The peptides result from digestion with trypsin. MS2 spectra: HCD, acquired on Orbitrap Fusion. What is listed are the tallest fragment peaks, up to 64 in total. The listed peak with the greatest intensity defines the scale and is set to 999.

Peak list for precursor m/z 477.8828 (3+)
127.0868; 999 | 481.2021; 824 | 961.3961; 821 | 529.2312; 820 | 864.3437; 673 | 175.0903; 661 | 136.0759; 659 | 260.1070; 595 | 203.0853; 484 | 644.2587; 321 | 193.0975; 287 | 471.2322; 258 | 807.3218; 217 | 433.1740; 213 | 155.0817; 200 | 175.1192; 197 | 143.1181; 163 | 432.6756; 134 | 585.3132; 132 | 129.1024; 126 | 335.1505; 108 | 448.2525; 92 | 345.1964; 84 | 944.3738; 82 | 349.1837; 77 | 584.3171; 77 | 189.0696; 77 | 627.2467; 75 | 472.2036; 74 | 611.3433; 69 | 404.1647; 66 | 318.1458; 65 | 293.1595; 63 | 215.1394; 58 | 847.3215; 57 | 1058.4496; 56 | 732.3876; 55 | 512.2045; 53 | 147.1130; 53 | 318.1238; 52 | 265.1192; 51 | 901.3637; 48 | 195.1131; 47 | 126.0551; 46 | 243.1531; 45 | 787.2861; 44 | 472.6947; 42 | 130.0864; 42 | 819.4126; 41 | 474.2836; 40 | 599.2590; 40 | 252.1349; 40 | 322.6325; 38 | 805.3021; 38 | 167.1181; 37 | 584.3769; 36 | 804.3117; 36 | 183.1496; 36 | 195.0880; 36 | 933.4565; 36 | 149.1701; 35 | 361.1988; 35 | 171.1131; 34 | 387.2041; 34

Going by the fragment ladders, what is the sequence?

With m/z 477.8828 and charge 3+, the precursor has a neutral mass of 1430.627 Da.

Reading from the C-terminal end, the y series starts at water plus a proton (19.018):
y1 175.1192: +156.1014 = R
y3 349.1837: +174.0645 = a gap consistent with S + S
y4 448.2525: +99.0688 = V
y5 585.3132: +137.0607 = H
y6 732.3876: +147.0744 = F
y7 819.4126: +87.0250 = S
y8 933.4565: +114.0439 = N
Last y -> MH+ (whole peptide): 498.18 = an unassigned stretch

These singly charged ions give only part of the sequence: <gap 498.18>NSFHV<gap 174.0645>R.

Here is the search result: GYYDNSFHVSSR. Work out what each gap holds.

The gap of 498.18 is GYYD, calculated 498.175.
The gap of 174.0645 is SS, calculated 174.064.
Total: 1430.621 Da calculated, 1430.627 Da from the precursor.

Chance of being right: 95%
Peak identities: 136.08: imm Y, 175.12: y(1)+, 193.10: a(2)+, 293.16: y(5)++, 349.18: y(3)+, 448.25: y(4)+, 472.20: parent-NH3+++, 585.31: y(5)+, 732.39: y(6)+, 819.41: y(7)+, 847.32: b(7)+, 933.46: y(8)+
Likely interfering peptide: AMGLPPGYDGHC(+57.02)R (3+), giving 203.09: b(2)+, 260.11: b(3)+, 335.15: y(2)+, 529.23: y(4)+, 644.26: y(5)+, 807.32: y(6)+, 864.34: y(7)+, 961.40: y(8)+, 1058.45: y(9)+